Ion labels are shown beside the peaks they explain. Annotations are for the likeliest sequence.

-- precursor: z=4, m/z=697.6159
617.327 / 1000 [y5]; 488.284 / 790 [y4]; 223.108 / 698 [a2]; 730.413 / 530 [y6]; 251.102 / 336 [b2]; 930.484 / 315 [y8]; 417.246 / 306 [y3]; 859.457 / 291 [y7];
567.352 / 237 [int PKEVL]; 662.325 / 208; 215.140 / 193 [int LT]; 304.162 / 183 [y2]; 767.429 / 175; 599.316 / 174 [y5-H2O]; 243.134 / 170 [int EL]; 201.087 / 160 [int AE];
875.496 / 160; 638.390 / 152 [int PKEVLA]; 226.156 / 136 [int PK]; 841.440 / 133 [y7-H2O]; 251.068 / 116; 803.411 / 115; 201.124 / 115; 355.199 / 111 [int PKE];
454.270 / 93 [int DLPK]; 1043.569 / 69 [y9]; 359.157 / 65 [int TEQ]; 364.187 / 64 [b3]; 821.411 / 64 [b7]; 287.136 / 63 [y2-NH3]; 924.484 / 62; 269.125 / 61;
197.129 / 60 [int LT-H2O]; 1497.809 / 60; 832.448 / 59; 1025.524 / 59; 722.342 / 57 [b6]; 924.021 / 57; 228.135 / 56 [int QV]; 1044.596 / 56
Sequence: SYLTEQVNQDLPKEVLAELEALER (confidence 99%)
Formula: C122H199N31O43; Calculated mass: 2786.4338 Da; Mass error: +0.2 ppm; Matched intensity: 83%; Source protein: Phosphoenolpyruvate carboxykinase [GTP], mitochondrial (PCK2, Q16822); Measured neutral mass: 2786.434 Da; Residues whose order the peaks leave open: S1-Y2, T4-Q6, N8-V15, E23-R24

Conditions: Taxonomy: Homo sapiens. Experimental condition: material: colon mucosa biopsy; clinical group: rheumatoid arthritis, gastrointestinal healthy; method: label-free LC-MS/MS, Q Exactive Plus, positive DDA. Proteolytic enzyme: trypsin. Note that fragmentation was by HCD.